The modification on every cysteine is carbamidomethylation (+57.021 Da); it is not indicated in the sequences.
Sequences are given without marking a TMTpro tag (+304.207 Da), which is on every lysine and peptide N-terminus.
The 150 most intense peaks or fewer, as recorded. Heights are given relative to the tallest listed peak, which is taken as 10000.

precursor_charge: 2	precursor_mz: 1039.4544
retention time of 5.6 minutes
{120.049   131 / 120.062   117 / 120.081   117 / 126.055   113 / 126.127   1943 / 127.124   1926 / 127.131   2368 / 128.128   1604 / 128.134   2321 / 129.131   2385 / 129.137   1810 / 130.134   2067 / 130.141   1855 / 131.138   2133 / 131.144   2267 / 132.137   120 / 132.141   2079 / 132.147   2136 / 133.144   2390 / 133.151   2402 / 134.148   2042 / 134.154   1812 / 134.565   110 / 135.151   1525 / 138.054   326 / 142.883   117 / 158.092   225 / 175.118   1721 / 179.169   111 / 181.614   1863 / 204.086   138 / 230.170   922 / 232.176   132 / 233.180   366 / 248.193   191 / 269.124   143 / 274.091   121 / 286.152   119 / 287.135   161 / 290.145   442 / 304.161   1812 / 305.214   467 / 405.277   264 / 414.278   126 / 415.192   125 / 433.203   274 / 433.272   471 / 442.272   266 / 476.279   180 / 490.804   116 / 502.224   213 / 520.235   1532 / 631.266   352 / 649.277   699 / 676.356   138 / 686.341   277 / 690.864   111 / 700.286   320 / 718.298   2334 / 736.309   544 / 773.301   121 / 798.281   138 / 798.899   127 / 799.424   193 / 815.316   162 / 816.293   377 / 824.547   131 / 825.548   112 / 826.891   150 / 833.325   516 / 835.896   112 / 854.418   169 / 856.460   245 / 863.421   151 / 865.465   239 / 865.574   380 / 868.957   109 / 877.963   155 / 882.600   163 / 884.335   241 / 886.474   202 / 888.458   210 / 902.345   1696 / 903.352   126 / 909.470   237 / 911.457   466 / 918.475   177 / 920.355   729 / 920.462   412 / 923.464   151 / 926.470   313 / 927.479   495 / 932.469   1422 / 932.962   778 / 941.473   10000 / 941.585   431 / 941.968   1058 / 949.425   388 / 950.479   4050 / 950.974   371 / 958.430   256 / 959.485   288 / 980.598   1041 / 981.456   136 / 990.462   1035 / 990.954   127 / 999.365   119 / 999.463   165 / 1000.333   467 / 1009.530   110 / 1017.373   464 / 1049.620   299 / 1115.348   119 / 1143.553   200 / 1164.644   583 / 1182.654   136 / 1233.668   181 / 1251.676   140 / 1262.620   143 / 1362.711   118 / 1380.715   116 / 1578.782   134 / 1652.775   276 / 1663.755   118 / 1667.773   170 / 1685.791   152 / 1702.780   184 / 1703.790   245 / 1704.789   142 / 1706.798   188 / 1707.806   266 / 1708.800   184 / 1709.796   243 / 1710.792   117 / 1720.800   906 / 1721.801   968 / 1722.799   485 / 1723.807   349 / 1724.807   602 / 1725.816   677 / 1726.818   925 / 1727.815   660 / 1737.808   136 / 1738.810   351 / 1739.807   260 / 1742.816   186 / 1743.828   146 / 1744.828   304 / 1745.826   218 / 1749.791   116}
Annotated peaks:
  175.12 y1
  304.16 y2
  433.20 y3
  520.24 y4
  649.28 y5
  433.27 b1
  865.57 b2
  980.60 b3
  1262.62 b5
  158.09 y1-NH3
  286.15 y2-H2O
  287.14 y2-NH3
  415.19 y3-H2O
  502.22 y4-H2O
  631.27 y5-H2O
  718.30 y6-H3PO4
  833.33 y7-H3PO4
  1115.35 y9-H3PO4
  1049.62 b4-H3PO4
  1164.64 b5-H3PO4
  405.28 a1
  990.46 prec-H3PO4^2
  305.21 cleaved tag
  126.13 reporter
  127.12 reporter
  127.13 reporter
  128.13 reporter
  128.13 reporter
  129.13 reporter
  129.14 reporter
  130.13 reporter
  130.14 reporter
  131.14 reporter
  131.14 reporter
  132.14 reporter
  132.14 reporter
  132.15 reporter
  133.14 reporter
  133.15 reporter
  134.15 reporter
  134.15 reporter
  135.15 reporter
Peptide call: QKDS(+79.97)DS(+79.97)ESEER - 95%
PTMs: phosphorylation on S4 and phosphorylation on S6; Chemical formula: C65[13C]14H132N18[15N]4O38P2; Explained intensity: 53%; Backbone bonds with an ion: 9 of 10; Protein match: Protein IWS1 homolog (IWS1, Q96ST2); Location: 90-100; Taxon: Homo sapiens; Measured neutral mass: 2076.894 Da; Order not shown by the fragments: S4-D5

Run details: organism=Homo sapiens. Conditions of this sample: strain: RPE1; material: cells; tmt mix: wild type and Cdh1 mutant, barasertib and untreated. The digest was prepared with trypsin. Spectra were recorded on Orbitrap Eclipse using HCD fragmentation.